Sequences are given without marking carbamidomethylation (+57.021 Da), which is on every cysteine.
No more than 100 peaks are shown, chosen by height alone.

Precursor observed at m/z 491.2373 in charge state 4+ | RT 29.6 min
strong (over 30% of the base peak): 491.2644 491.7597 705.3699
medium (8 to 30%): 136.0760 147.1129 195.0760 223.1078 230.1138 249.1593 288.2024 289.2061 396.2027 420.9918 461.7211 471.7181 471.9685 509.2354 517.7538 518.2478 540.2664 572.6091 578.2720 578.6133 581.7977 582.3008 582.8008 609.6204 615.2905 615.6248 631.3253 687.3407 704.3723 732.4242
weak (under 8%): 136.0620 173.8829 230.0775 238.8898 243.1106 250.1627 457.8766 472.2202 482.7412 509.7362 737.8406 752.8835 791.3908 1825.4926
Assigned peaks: 147.11 y1 +K; 704.37 y6; 791.39 y7 +S; 396.20 y7^2+; 517.75 y9^2+ +QD; 581.80 y10^2+ +K; 631.33 y11^2+ +V; 540.27 y14^3+ +DNQ; 578.27 y15^3+ +N; 230.11 b2 +TQ; 687.34 y6-NH3; 509.24 y9-NH3^2+; 509.74 y9-NH3^2+ 13C
Interpretation: TQNDNQVKQDSERQGSK - 99%
Mass error: +0.1 ppm | Bonds covered: 8 of 16 | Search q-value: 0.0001 | Precursor neutral mass: 1960.920 Da

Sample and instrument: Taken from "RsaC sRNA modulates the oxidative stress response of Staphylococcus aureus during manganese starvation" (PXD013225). The analysed material came from Staphylococcus aureus. Recorded for this sample: material: cytoplasmic proteins; method: label-free nanoLC-MS/MS. Digestion enzyme: trypsin.